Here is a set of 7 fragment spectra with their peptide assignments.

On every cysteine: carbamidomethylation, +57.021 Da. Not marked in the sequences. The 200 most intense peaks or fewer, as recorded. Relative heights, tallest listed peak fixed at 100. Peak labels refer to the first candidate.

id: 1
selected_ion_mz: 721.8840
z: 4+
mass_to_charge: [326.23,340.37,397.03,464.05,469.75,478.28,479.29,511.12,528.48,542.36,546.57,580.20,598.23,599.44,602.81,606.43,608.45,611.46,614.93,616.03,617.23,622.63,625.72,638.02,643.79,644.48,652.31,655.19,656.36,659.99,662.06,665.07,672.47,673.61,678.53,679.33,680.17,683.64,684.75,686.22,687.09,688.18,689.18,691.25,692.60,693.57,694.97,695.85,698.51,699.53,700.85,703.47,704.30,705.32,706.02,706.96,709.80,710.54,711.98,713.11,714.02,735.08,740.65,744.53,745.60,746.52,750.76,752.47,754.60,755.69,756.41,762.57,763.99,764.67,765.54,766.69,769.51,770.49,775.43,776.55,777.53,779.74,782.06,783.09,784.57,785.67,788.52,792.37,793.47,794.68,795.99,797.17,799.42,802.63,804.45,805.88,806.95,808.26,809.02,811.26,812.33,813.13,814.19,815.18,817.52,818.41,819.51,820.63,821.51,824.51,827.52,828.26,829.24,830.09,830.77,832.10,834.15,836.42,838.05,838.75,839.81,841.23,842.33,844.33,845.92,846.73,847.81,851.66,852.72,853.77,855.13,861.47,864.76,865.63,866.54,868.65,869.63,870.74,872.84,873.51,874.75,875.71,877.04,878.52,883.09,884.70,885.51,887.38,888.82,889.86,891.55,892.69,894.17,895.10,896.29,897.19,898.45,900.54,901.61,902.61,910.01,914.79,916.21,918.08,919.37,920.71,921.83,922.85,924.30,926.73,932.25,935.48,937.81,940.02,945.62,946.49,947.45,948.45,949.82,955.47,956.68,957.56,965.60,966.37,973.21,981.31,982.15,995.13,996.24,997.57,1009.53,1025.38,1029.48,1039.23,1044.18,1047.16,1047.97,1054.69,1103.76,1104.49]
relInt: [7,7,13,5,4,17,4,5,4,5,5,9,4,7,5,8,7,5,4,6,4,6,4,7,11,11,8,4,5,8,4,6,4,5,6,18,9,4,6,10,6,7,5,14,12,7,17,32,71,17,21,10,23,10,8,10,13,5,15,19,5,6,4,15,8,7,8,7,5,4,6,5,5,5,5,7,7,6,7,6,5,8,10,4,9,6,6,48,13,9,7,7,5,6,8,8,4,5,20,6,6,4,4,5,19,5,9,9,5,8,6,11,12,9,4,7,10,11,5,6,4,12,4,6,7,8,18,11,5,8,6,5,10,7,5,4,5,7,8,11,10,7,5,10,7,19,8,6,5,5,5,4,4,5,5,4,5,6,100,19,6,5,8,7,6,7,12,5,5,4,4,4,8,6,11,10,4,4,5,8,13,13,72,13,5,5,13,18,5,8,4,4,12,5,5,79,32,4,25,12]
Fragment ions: {"478.28": "b8(2+)", "580.20": "b5", "679.33": "b6", "680.17": "b6 iso1", "694.97": "y13(2+)", "698.51": "y19(3+)", "703.47": "y6", "744.53": "y14(2+)", "784.57": "b14(2+)", "792.37": "b7", "793.47": "b7 iso1", "809.02": "y15(2+)", "828.26": "b15(2+)", "901.61": "y17(2+)", "955.47": "b8", "965.60": "y18(2+)", "1047.16": "y19(2+)", "1103.76": "y20(2+)"}
Top hit: SHLQNVLYQGQEVASVIAEDTLKDVK 90%
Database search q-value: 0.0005
Measured neutral mass: 2883.507 Da

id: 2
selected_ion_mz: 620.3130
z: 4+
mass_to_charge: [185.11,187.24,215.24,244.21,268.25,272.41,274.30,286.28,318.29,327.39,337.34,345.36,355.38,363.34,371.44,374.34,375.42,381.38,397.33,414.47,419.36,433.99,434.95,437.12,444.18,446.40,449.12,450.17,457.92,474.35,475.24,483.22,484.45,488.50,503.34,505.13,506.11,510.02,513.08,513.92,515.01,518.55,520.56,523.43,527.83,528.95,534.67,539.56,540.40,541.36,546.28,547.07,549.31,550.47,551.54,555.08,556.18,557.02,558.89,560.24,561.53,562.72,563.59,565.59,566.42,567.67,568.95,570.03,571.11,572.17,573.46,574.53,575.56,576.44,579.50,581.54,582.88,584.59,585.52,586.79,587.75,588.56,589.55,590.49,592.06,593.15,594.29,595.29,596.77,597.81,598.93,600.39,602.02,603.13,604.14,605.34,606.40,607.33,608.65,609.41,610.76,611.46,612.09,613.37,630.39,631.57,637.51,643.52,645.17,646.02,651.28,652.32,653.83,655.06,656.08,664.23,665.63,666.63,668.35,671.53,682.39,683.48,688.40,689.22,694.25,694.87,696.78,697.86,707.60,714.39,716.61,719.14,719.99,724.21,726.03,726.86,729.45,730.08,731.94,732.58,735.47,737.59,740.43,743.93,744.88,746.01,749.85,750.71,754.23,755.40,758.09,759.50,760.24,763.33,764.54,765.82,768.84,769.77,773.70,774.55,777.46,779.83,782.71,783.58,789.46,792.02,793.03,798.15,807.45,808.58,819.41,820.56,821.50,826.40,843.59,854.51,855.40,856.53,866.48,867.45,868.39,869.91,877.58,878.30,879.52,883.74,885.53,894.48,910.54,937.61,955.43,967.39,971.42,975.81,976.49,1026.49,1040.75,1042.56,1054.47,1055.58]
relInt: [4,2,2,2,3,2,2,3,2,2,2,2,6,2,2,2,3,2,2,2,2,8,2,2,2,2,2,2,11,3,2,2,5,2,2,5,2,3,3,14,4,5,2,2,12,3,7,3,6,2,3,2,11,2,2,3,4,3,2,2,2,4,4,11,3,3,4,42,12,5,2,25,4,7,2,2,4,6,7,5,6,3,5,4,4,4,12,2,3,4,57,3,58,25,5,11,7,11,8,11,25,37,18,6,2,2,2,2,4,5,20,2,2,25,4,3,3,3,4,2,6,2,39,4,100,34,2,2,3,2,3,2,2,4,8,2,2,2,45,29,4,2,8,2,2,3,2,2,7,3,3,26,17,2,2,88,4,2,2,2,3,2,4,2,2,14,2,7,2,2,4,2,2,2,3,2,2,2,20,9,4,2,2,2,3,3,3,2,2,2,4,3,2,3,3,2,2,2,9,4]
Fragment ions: {"185.11": "b2", "457.92": "y8(2+)", "474.35": "y4", "602.02": "y5", "603.13": "y5 iso1", "651.28": "y18(3+)", "655.06": "y12(2+)", "694.25": "y19(3+)", "731.94": "y20(3+)", "765.82": "y21(3+)", "971.42": "b9"}
Top hit: SPTIENAEEAKPAPESPKQETPK 99%
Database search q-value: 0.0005
Measured neutral mass: 2477.223 Da

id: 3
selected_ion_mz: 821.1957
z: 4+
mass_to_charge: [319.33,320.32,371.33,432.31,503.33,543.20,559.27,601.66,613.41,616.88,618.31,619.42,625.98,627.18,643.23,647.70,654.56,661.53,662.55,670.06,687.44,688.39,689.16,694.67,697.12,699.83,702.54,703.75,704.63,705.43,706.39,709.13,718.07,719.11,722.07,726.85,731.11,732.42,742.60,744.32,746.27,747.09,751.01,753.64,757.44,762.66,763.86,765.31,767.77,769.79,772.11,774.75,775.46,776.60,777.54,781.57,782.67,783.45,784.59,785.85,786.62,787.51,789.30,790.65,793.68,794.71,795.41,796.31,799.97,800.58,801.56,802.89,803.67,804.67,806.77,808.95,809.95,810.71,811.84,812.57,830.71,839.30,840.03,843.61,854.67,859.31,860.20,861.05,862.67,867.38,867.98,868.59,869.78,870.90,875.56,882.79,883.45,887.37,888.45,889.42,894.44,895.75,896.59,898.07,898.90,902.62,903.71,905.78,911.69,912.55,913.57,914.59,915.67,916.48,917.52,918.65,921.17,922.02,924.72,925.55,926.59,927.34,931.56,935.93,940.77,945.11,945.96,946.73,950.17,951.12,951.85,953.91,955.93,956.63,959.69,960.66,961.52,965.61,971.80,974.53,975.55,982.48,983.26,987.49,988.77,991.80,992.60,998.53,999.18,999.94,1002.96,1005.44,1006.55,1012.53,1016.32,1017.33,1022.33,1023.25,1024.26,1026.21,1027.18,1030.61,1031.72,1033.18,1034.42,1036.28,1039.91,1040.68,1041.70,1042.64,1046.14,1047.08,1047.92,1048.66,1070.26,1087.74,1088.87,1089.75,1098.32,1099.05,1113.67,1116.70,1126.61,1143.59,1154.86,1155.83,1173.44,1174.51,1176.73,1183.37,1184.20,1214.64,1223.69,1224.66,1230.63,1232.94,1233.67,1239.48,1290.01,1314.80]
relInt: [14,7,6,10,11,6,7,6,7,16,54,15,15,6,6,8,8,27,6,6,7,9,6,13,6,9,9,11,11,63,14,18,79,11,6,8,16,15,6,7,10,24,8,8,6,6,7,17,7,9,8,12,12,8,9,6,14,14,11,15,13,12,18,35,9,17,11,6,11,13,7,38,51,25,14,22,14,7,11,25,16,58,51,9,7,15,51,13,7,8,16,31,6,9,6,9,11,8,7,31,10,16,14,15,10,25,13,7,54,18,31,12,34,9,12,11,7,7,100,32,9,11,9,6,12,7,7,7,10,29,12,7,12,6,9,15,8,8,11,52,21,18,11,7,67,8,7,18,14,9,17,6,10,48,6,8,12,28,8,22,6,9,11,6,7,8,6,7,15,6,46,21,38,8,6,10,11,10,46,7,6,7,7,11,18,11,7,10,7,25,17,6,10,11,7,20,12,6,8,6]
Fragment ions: {"319.33": "y3", "432.31": "y4", "503.33": "y5", "559.27": "b6", "618.31": "y6", "619.42": "y6 iso1", "661.53": "b13(2+)", "705.43": "y7", "706.39": "y7 iso1", "718.07": "b14(2+)", "790.65": "y24(3+)", "802.89": "y16(2+)", "839.30": "b17(2+)", "867.98": "b18(2+)", "911.69": "b19(2+)", "913.57": "b9", "914.59": "b9 iso1", "917.52": "y9", "924.72": "y19(2+)", "974.53": "y10", "975.55": "y10 iso1", "1041.70": "b21(2+)", "1087.74": "y11", "1098.32": "b22(2+)", "1113.67": "b11", "1154.86": "b23(2+)", "1183.37": "b24(2+)"}
Top hit: STAEAVQILISHALGDAGSPYLIGVISDALATK 99%
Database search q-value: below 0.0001
Measured neutral mass: 3280.754 Da

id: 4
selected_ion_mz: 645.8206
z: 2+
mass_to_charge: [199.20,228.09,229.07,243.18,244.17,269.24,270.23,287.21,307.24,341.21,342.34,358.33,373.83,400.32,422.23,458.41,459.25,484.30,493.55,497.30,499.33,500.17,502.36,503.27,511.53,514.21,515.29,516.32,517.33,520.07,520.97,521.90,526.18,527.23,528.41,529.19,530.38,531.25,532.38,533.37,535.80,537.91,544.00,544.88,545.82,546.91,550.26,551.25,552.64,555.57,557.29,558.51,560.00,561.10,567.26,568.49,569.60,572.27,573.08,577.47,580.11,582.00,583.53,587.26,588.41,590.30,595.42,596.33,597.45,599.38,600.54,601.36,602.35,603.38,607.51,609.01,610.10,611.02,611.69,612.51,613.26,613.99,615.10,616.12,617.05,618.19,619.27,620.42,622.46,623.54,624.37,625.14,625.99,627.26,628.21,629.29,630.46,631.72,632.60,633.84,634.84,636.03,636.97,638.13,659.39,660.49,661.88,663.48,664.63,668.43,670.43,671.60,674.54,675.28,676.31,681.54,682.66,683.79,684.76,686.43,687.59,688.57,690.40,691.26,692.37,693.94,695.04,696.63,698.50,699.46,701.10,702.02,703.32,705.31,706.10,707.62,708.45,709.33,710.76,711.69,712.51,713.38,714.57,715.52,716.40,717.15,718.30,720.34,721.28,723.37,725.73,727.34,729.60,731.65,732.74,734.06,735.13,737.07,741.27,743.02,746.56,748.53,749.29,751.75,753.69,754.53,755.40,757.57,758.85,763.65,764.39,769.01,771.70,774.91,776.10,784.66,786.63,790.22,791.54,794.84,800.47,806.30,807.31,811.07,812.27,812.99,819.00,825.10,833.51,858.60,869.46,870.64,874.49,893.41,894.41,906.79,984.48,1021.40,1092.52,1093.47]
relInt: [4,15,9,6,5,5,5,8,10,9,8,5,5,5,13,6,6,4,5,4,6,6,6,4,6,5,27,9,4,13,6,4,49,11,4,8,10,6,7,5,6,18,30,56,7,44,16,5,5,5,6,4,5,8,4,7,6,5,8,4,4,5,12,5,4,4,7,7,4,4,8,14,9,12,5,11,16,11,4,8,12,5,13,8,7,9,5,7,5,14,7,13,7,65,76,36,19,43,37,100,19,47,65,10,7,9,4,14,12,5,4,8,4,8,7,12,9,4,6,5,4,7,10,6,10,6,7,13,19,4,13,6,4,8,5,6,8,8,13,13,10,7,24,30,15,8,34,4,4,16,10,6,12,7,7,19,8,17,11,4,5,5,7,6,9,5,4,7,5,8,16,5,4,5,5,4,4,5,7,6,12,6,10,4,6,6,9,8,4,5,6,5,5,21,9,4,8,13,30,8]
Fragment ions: {"199.20": "b2", "270.23": "b3", "307.24": "y2", "422.23": "y3", "546.91": "y9(2+)", "550.26": "y4", "551.25": "y4 iso1", "628.21": "b6", "629.29": "b6 iso1", "636.97": "precursor-18(2+)", "663.48": "y5", "723.37": "b7-18", "764.39": "y6", "869.46": "b8", "893.41": "y7", "894.41": "y7 iso1", "984.48": "b9", "1021.40": "y8", "1092.52": "y9", "1093.47": "y9 iso1"}
Top hit: VVAQETIQDCK 99%
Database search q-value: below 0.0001
Measured neutral mass: 1289.627 Da

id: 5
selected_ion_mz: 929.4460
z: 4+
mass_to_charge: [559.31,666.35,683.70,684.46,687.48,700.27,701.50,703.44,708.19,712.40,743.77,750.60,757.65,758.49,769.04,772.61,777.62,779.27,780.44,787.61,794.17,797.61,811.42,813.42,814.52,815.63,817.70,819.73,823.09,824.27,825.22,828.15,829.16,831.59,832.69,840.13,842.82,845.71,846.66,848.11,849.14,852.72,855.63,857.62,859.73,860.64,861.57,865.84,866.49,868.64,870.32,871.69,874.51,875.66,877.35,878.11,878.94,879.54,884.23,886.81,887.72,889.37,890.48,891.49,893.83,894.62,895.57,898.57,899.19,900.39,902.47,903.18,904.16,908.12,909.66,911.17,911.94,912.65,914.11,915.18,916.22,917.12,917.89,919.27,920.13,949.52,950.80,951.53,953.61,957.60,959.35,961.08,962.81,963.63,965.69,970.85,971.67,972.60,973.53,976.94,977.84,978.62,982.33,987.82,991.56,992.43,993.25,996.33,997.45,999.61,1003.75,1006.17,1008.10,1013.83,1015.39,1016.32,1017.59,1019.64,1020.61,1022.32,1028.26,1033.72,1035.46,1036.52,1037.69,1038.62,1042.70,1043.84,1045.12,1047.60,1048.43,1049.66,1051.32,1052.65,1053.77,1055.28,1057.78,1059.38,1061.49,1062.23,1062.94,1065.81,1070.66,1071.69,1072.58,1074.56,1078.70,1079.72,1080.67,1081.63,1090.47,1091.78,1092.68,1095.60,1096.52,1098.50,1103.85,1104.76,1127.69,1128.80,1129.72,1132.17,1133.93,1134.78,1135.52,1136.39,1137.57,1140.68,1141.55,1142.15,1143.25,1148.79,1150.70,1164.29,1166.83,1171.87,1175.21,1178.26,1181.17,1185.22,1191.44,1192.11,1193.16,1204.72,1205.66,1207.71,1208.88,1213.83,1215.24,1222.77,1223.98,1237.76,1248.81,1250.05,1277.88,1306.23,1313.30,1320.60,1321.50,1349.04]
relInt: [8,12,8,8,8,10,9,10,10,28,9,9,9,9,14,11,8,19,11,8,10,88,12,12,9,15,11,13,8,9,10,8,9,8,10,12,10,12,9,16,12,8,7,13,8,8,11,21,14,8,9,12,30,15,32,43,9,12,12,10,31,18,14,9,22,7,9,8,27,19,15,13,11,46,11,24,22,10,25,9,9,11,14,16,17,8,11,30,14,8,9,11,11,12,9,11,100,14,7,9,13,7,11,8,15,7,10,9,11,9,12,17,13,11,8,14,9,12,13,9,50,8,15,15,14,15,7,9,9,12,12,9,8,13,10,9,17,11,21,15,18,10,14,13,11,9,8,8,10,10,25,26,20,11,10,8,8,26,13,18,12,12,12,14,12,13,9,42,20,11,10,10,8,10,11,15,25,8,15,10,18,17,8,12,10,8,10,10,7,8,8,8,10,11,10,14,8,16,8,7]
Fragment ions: {"787.61": "b8", "797.61": "y14(2+)", "887.72": "b17(2+)", "889.37": "y7", "971.67": "y17(2+)", "1028.26": "y18(2+)", "1313.30": "y23(2+)"}
Top hit: ISDITGLSMATAEELQIANYGLGGQYEPHFDFAR 90%
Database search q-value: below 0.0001
Measured neutral mass: 3713.755 Da

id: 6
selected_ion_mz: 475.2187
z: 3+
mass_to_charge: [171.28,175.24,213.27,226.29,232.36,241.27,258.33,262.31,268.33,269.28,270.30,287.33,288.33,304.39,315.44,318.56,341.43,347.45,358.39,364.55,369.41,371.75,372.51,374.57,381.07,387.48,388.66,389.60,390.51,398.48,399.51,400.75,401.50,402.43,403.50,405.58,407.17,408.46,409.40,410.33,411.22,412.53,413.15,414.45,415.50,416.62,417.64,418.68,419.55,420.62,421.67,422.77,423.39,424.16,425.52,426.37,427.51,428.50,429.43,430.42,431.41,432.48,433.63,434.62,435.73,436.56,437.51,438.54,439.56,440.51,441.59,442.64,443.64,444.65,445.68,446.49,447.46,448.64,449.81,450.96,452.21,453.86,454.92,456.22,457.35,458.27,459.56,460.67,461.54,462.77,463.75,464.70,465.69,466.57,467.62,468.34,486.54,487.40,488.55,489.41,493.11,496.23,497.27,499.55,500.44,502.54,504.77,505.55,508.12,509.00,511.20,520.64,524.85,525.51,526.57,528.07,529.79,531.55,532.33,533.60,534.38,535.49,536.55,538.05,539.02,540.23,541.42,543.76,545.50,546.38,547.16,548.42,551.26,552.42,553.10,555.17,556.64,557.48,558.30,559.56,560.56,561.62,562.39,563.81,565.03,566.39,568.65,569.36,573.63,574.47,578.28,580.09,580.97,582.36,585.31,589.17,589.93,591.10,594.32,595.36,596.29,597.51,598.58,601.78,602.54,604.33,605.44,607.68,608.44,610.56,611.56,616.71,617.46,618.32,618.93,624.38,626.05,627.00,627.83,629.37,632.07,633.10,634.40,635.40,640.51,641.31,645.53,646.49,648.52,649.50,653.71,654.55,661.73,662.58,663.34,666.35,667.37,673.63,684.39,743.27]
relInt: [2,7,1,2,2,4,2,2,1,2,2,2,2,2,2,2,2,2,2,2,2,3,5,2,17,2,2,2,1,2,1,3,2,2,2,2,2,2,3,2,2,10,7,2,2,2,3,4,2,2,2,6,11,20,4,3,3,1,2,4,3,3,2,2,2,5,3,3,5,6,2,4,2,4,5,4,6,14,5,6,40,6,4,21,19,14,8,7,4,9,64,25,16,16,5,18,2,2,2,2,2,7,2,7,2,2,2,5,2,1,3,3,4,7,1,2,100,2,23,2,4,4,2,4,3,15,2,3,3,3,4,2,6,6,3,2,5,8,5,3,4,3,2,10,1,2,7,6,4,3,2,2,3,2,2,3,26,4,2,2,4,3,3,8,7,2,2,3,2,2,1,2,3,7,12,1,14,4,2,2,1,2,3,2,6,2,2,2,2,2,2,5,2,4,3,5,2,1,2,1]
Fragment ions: {"496.23": "y4", "497.27": "y4 iso1", "540.23": "b5-18", "541.42": "b5-18 iso1"}
Top hit: VAVCQANGQSM(ox)SR 90%
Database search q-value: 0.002
Measured neutral mass: 1422.634 Da

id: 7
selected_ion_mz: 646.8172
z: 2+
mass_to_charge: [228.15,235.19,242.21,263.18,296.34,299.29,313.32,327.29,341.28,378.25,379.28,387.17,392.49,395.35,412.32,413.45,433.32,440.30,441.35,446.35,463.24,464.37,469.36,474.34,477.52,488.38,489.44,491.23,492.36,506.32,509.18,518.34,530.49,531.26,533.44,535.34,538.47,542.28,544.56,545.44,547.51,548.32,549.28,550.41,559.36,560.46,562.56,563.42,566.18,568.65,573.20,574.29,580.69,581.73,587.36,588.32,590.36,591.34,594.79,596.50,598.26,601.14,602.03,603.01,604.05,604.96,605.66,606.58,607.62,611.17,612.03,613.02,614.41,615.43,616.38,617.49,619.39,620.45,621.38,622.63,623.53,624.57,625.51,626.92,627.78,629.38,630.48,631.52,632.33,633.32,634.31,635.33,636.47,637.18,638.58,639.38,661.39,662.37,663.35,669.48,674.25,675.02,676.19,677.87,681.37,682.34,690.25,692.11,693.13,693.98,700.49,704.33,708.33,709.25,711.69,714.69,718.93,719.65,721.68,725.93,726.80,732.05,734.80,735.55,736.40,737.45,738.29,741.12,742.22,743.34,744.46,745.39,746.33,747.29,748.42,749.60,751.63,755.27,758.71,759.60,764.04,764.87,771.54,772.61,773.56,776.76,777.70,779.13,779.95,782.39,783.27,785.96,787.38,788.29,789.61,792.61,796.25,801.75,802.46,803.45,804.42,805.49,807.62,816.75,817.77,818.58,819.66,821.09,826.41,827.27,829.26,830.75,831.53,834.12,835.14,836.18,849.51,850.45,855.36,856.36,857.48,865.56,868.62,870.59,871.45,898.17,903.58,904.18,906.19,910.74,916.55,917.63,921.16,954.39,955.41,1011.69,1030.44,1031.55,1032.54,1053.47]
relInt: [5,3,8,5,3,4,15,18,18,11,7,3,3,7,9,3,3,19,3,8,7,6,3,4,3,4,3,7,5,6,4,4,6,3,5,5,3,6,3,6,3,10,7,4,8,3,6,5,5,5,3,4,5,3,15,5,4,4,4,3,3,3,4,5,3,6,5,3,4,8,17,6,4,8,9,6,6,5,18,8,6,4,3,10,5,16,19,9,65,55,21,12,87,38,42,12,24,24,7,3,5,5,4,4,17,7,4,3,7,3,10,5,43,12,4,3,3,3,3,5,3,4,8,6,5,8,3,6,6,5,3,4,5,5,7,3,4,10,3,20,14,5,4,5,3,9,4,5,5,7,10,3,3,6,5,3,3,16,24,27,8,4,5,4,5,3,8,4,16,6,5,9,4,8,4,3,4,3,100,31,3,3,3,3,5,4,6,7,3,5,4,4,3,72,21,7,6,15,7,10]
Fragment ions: {"263.18": "b2", "378.25": "b3", "535.34": "y4", "548.32": "b5", "632.33": "y5", "661.39": "b6", "802.46": "y7"}
Top hit: YVDIGIPCNNK 90%
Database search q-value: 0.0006
Measured neutral mass: 1291.620 Da

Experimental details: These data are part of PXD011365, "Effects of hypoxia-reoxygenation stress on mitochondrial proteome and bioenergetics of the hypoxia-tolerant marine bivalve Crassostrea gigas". The analysed material came from Magallana gigas. Protein digestion was performed with trypsin. The fragment scans are low resolution (about ±0.5 m/z).